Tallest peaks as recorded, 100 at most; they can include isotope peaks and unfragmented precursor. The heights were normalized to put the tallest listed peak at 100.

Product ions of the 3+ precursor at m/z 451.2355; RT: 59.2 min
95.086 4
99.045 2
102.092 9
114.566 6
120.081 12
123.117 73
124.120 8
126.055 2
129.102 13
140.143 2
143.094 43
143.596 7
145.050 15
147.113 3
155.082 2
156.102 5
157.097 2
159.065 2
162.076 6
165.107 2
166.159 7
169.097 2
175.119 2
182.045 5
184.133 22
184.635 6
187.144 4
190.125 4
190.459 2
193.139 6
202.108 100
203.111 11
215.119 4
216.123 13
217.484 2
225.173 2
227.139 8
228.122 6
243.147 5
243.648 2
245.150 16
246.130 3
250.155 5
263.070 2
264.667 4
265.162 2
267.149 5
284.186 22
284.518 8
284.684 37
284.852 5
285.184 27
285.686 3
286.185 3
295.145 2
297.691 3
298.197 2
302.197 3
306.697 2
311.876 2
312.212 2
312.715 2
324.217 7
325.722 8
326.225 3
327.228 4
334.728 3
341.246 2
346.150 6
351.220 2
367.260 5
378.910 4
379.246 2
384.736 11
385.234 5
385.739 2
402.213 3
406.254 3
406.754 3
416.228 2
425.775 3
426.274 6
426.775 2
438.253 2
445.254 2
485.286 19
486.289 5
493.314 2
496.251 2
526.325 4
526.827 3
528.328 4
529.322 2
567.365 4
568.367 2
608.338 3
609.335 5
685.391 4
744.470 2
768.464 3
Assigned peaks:
120.081: imm F
129.102: y1-H2O
147.113: y1
263.070: b2
438.253: y8^2
493.314: y4
608.338: y5
Leading candidate: DM(+15.99)TLGPLDAFKK (prob. 90%)
Calculated monoisotopic mass: 1350.6853 Da | Intensity explained: 5% | Bond coverage: 5 of 11 | Protein match: Uncharacterized protein (Esi_0245_0008, D7FT52) | Position in protein: 201-212 | Species: Ectocarpus siliculosus | Order not shown by the fragments: D1-M2, T3-L4, G5-L7, A9-K11

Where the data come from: Sample species: Ectocarpus siliculosus. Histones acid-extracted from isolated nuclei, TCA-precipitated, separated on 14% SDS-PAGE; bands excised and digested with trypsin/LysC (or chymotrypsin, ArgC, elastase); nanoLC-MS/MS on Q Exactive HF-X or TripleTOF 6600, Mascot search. Recorded for this sample: strain: Ec32; material: histones from isolated nuclei; extract: acid-extracted histones, SDS-PAGE gel band, protease digest. Cleaved with trypsin. How were the spectra acquired? On Q Exactive HF-X, using HCD.